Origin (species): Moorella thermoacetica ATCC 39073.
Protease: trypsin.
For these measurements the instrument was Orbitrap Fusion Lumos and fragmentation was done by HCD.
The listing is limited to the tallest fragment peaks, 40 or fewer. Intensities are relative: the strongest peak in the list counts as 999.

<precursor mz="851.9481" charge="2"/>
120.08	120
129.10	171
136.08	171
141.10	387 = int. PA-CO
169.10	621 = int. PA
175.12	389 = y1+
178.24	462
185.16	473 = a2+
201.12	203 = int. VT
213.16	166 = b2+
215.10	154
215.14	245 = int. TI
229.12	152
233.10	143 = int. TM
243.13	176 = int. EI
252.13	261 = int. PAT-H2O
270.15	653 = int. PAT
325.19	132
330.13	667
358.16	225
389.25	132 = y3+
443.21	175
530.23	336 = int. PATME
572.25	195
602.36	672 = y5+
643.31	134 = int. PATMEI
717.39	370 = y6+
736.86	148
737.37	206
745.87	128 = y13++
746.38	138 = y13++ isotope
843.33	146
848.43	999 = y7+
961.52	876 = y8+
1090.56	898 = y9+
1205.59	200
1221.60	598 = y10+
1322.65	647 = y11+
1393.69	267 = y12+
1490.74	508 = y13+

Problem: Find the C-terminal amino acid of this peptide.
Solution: R (arginine).

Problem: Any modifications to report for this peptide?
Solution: No, there is none to report.

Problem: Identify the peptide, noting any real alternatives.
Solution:
1) VIPATMEIMDNVTIR (99%)

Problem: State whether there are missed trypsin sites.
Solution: It has none.

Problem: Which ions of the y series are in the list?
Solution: y1, y3, y5, y6, y7, y8, y9, y10, y11, y12 and y13.

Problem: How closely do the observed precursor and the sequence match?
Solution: Calculated m/z: 851.9470; error: +1.3 ppm.